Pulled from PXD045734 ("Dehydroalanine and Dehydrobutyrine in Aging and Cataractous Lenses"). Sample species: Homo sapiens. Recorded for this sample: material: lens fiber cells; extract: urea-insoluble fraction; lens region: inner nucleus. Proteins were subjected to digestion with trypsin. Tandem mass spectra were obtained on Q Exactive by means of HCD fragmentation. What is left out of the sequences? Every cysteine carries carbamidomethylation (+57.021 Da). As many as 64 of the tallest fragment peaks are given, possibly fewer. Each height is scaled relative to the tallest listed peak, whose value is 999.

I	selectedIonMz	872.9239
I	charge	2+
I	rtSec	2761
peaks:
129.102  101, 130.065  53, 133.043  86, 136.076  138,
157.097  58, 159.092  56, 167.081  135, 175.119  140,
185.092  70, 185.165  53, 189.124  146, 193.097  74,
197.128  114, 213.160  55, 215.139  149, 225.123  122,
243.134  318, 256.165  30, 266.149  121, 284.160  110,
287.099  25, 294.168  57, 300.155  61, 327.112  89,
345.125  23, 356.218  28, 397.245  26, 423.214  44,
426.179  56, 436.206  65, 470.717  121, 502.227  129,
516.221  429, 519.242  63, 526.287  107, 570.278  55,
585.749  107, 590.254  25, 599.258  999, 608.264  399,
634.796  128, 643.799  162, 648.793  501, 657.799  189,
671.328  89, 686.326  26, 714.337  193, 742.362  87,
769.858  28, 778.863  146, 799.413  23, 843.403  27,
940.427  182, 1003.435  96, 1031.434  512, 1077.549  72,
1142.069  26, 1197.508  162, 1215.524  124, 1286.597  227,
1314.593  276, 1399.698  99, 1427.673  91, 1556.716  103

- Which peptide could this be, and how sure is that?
  1. RHEFTAECPSVLELG 99%

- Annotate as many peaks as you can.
  599.258 → b(10)-18^2+
1031.434 → b(8)
648.793 → b(11)-18^2+
516.221 → b(8)^2+
608.264 → b(10)^2+
243.134 → int LE
1314.593 → b(11)
1286.597 → a(11)
714.337 → b(12)^2+
657.799 → b(11)^2+
1197.508 → b(10)-18
215.139 → int LE-28
189.124 → y(2)
778.863 → b(13)^2+
167.081 → int PS-18
1215.524 → b(10)
225.123 → int LE-18
266.149 → int PSV-18
284.160 → int PSV
526.287 → int PSVLE
1556.716 → b(13)
1003.435 → a(8)
1427.673 → b(12)
671.328 → b(5)
327.112 → int CPS-18
742.362 → b(6)
133.043 → immonium C(cam)
185.092 → int PS
436.206 → b(7)^2+
300.155 → y(3)-18
157.097 → int PS-28
294.168 → b(2)
213.160 → int VL
570.278 → b(4)
185.165 → int VL-28
423.214 → b(3)
769.858 → b(13)-18^2+
356.218 → int LEL
397.245 → int PSVL
345.125 → int CPS